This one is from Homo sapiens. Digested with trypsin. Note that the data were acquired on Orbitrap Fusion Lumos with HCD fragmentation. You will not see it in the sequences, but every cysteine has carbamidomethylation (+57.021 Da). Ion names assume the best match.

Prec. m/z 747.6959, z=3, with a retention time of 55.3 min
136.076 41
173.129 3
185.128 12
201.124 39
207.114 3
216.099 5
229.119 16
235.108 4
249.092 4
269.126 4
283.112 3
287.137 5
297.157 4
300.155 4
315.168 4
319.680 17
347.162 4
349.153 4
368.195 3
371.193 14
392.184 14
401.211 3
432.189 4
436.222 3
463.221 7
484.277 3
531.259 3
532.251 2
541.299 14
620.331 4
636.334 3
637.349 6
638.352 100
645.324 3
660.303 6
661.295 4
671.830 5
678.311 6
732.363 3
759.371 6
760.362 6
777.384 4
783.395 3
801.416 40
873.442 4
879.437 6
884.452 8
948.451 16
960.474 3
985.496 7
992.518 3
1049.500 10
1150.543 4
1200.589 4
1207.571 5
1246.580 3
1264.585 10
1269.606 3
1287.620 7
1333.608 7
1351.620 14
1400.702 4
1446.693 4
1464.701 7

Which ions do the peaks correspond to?
185.128 → y1
300.155 → y2
371.193 → y3
484.277 → y4
541.299 → y5
638.352 → y6
319.680 → y6^2
801.416 → y7
401.211 → y7^2
948.451 → y8
1049.500 → y9
1150.543 → y10
1207.571 → y11
1264.585 → y12
1351.620 → y13
1464.701 → y14
229.119 → b2
392.184 → b3
463.221 → b4
678.311 → b6
777.384 → b7
884.452 → y8-CH4SO
985.496 → y9-CH4SO
1200.589 → y12-CH4SO
1246.580 → y12-H2O
1287.620 → y13-CH4SO
1333.608 → y13-H2O
1400.702 → y14-CH4SO
1446.693 → y14-H2O
660.303 → b6-H2O
759.371 → b7-H2O
873.442 → b8-NH3
960.474 → b9-NH3
201.124 → a2
207.114 → internal YA-CO
216.099 → internal NT
235.108 → internal YA
249.092 → internal TM(ox)
269.126 → internal ANT-H2O
287.137 → internal ANT
297.157 → internal NTV-H2O
315.168 → internal NTV
349.153 → internal YAN
136.076 → imm(Y)

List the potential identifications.
DLYANTVLSGGTTM(ox)YPGIADR(+10) [99%]